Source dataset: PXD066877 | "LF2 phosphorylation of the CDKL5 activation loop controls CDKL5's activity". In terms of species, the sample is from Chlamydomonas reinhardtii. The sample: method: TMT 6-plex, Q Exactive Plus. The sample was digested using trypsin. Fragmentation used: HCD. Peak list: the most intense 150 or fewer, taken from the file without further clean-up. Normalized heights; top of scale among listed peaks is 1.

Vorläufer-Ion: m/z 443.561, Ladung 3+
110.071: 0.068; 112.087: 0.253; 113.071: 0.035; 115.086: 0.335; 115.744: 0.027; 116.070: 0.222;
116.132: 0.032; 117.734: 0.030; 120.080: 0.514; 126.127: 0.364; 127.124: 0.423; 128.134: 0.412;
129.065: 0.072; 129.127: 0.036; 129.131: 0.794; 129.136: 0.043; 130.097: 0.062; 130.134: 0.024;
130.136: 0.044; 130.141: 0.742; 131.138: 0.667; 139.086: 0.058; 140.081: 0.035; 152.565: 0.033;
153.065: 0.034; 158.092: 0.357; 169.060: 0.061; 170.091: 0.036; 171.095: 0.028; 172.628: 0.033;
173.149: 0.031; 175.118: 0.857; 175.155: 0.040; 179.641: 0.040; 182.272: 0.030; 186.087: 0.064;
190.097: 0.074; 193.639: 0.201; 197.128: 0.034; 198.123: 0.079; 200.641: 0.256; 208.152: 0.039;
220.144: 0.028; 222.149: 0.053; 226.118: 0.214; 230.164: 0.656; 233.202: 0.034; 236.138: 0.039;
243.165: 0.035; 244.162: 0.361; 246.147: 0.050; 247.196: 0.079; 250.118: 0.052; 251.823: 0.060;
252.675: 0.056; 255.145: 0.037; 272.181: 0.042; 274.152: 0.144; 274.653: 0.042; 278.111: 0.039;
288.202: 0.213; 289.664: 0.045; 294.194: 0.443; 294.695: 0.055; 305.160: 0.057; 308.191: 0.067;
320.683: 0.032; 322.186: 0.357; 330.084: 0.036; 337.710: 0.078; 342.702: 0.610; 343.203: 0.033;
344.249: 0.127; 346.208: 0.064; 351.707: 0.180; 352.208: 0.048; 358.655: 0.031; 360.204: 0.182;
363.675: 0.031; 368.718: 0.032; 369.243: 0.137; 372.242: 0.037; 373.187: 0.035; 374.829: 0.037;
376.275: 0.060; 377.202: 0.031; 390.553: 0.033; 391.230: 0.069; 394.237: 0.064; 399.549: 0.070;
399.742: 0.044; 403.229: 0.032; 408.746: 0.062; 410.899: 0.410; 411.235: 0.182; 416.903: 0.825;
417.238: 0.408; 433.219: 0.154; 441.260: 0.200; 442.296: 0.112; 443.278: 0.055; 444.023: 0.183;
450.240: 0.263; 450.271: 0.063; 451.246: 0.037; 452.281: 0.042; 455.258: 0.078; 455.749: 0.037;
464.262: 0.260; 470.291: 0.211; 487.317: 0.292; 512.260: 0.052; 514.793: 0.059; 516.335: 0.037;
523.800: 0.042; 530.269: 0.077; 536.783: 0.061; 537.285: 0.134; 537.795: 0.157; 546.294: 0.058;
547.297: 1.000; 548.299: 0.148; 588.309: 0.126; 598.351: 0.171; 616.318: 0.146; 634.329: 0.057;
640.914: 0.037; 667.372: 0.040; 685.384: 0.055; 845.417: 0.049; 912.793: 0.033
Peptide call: [TMT6plex]-RTQS[Phospho]PQFR
Confidence: high
Other possibilities: none close
Mods: a TMT 6/10/11-plex tag on the N-terminus and phosphorylation on S4
Explained intensity: 57%
Bond coverage: 7 of 7
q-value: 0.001
Protein match: Uridine kinase (CHLRE_16g681850v5, A0A2K3CV13)
Position in protein: 24-31
Order not fixed by the main ion series: none
Assigned peaks:
112.087: immonium R-17
120.080: immonium F
126.127: reporter
127.124: reporter
128.134: reporter
129.127: reporter
129.131: reporter
129.136: reporter
130.134: reporter
130.136: reporter
130.141: reporter
131.138: reporter
158.092: y1-17
175.118: y1
193.639: b1^2
198.123: internal PQ-28
226.118: internal PQ
244.162: b2^2
274.152: y4^2
274.653: y4^2+i
305.160: y2-17
308.191: b3^2
322.186: y2
342.702: b4-98^2
343.203: b4-98^2+i
373.187: internal PQF
391.230: b5-98^2
410.899: precursor-98^3
411.235: precursor-98^3+i
433.219: y3-17
450.240: y3
451.246: y3+i
455.258: b6-98^2
470.291: b2-17
487.317: b2
530.269: y4-17
547.297: y4
548.299: y4+i
598.351: b3-17
616.318: y5-98
845.417: y7-98